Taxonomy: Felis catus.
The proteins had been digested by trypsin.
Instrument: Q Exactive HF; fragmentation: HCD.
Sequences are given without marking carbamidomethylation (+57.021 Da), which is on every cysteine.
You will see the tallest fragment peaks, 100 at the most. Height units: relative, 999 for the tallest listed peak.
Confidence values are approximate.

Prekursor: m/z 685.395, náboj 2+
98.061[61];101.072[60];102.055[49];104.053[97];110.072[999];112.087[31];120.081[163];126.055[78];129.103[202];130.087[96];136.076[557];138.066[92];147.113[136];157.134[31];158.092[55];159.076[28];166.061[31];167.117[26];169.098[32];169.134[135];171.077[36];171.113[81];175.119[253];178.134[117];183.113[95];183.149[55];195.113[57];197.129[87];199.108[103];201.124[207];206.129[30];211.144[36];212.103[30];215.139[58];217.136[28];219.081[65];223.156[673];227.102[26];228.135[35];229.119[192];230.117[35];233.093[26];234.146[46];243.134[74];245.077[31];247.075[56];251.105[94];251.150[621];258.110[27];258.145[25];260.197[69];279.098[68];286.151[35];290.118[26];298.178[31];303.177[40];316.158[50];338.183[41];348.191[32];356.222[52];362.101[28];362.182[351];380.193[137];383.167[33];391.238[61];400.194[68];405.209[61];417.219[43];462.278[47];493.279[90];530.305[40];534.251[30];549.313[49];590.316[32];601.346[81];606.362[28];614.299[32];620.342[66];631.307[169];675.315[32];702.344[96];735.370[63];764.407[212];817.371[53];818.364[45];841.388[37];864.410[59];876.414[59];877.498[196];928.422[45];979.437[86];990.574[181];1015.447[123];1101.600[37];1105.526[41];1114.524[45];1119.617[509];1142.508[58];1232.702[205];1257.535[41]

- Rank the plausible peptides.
  1. HLEIIYAINQR	firm

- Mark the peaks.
  imm. H 110.072
a2 223.156
b2 251.150
imm. Y 136.076
y9 1119.617
b3-H2O 362.182
y1 175.119
y6 764.407
y10 1232.702
y7 877.498
y8 990.574
b3 380.193
b4 493.279
y5 601.346
internal-LE 243.134
y3-NH3 400.194
imm. Q 101.072
internal-LE-CO 215.139
y1-NH3 158.092
imm. E 102.055
y3 417.219
y4 530.305
y2 303.177
y9-H2O 1101.600
y2-NH3 286.151
internal-IN 228.135
internal-IYA 348.191
imm. R-NH3 112.087
b5 606.362